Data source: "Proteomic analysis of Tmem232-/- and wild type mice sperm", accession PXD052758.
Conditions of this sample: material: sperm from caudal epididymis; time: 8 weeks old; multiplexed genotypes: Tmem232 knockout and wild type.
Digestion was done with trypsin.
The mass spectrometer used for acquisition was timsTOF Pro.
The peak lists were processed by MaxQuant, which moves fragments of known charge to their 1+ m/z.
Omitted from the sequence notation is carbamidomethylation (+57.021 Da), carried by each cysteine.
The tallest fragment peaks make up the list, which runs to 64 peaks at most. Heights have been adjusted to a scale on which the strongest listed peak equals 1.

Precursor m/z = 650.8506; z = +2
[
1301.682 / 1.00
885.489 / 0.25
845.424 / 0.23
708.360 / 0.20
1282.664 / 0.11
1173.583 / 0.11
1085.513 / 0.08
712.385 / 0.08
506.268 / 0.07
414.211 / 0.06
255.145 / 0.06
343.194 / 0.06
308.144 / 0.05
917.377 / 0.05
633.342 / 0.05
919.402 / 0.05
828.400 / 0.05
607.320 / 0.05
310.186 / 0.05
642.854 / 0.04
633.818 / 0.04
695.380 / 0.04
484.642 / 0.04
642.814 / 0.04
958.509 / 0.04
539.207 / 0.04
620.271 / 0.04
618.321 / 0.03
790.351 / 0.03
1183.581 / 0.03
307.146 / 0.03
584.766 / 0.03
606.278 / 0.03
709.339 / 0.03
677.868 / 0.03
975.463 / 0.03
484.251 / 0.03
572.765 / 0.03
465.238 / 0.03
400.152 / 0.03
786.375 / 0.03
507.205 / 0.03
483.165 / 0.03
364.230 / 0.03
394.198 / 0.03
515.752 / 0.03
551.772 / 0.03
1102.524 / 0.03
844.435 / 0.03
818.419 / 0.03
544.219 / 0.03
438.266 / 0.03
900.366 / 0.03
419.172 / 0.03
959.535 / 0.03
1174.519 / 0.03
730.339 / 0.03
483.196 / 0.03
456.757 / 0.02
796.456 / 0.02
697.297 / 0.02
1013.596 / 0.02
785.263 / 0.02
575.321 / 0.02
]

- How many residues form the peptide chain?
  Peptide length = 11 residues.

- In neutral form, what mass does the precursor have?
  The value is 1299.687 Da, the product of (m/z − 1.00728) and 2.

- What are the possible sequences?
  1. TQIIHTTPSFR [very strong, 99%]

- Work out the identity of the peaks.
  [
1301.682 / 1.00 [unassigned]
885.489 / 0.25 [unassigned]
845.424 / 0.23 [y7]
708.360 / 0.20 [y6]
1282.664 / 0.11 [unassigned]
1173.583 / 0.11 [unassigned]
1085.513 / 0.08 [unassigned]
712.385 / 0.08 [unassigned]
506.268 / 0.07 [y4]
414.211 / 0.06 [y7-H2O 2+]
255.145 / 0.06 [unassigned]
343.194 / 0.06 [b3]
308.144 / 0.05 [unassigned]
917.377 / 0.05 [unassigned]
633.342 / 0.05 [unassigned]
919.402 / 0.05 [unassigned]
828.400 / 0.05 [y7-NH3]
607.320 / 0.05 [y5]
310.186 / 0.05 [unassigned]
642.854 / 0.04 [unassigned]
633.818 / 0.04 [unassigned]
695.380 / 0.04 [unassigned]
484.642 / 0.04 [unassigned]
642.814 / 0.04 [unassigned]
958.509 / 0.04 [y8]
539.207 / 0.04 [unassigned]
620.271 / 0.04 [unassigned]
618.321 / 0.03 [unassigned]
790.351 / 0.03 [unassigned]
1183.581 / 0.03 [unassigned]
307.146 / 0.03 [unassigned]
584.766 / 0.03 [unassigned]
606.278 / 0.03 [unassigned]
709.339 / 0.03 [unassigned]
677.868 / 0.03 [unassigned]
975.463 / 0.03 [unassigned]
484.251 / 0.03 [unassigned]
572.765 / 0.03 [unassigned]
465.238 / 0.03 [unassigned]
400.152 / 0.03 [unassigned]
786.375 / 0.03 [unassigned]
507.205 / 0.03 [unassigned]
483.165 / 0.03 [unassigned]
364.230 / 0.03 [internal-IIH]
394.198 / 0.03 [unassigned]
515.752 / 0.03 [unassigned]
551.772 / 0.03 [unassigned]
1102.524 / 0.03 [unassigned]
844.435 / 0.03 [unassigned]
818.419 / 0.03 [unassigned]
544.219 / 0.03 [unassigned]
438.266 / 0.03 [b4-H2O]
900.366 / 0.03 [unassigned]
419.172 / 0.03 [unassigned]
959.535 / 0.03 [unassigned]
1174.519 / 0.03 [unassigned]
730.339 / 0.03 [unassigned]
483.196 / 0.03 [unassigned]
456.757 / 0.02 [unassigned]
796.456 / 0.02 [unassigned]
697.297 / 0.02 [unassigned]
1013.596 / 0.02 [unassigned]
785.263 / 0.02 [unassigned]
575.321 / 0.02 [b5-H2O]
]

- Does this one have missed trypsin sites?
  Missed sites: 0.

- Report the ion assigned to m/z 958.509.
  Peak at m/z 958.509, assigned y8: the last 8 residues (IHTTPSFR), charge 1+.